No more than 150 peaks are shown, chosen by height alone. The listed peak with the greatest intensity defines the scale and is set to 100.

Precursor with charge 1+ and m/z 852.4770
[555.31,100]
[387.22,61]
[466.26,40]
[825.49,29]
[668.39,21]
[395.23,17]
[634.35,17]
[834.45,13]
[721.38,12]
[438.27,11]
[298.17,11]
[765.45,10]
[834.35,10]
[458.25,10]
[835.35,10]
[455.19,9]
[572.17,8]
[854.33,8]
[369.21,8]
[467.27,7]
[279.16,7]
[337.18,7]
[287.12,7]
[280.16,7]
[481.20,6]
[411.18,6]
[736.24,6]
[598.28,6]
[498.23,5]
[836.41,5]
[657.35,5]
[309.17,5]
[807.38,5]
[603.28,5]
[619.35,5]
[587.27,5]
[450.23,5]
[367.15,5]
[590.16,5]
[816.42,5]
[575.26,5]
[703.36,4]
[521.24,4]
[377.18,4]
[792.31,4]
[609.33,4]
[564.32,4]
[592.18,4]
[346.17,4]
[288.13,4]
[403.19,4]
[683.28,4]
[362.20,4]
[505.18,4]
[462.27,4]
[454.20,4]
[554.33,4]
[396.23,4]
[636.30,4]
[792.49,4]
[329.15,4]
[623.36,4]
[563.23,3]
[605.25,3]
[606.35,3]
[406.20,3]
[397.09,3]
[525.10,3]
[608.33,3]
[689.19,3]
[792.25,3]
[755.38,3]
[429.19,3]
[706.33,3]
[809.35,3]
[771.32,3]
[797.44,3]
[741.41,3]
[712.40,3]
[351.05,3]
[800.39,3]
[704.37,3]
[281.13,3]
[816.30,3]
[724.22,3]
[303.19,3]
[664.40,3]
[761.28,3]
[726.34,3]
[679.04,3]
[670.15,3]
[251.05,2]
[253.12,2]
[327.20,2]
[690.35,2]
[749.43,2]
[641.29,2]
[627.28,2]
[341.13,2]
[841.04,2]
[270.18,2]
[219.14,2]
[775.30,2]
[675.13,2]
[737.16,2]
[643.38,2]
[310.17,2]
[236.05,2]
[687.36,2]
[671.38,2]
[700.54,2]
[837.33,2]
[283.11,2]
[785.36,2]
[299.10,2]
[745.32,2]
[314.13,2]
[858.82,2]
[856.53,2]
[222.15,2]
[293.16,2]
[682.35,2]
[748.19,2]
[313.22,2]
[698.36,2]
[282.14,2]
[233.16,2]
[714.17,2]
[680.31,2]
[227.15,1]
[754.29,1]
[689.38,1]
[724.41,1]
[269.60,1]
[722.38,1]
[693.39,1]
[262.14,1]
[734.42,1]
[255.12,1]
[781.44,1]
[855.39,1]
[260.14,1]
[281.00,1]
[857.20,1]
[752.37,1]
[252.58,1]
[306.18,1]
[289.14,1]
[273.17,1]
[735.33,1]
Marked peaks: a3 at 270.18; b3 at 298.17; int. PAPA at 337.18; y4-H2O at 369.21; y4 at 387.22; b4 at 395.23; b4 isotope at 396.23; a5 at 438.27; y5 at 458.25; b5 at 466.26; b5 isotope at 467.27; y6 at 555.31; a7 at 606.35; b7 at 634.35; y7 at 668.39; a8 at 693.39; b8-H2O at 703.36; b8-H2O isotope at 704.37; b8 at 721.38; b8 isotope at 722.38; y8 at 765.45; precursor-H2O at 834.45
Interpretation: SPLPAPASL (confidence 99%)
Elemental formula: C39H65N9O12 | Calculated mass: 851.4753 Da | Share of listed intensity explained: 46% | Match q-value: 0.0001 | From protein: Zinc finger and BTB domain-containing protein 3 (ZBTB3, Q9H5J0) | Location: 439-447 | Precursor neutral mass: 851.470 Da

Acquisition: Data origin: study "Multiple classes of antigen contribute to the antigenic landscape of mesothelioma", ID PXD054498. The material is from Homo sapiens. Experimental condition: material: pleural effusion cells; clinical group: epithelioid malignant pleural mesothelioma; extract: HLA class I peptides (W6/32 immunoprecipitation). No enzymatic digestion preceded the measurement of these peptides. Spectrometer: Bruker Daltonics timsTOF series.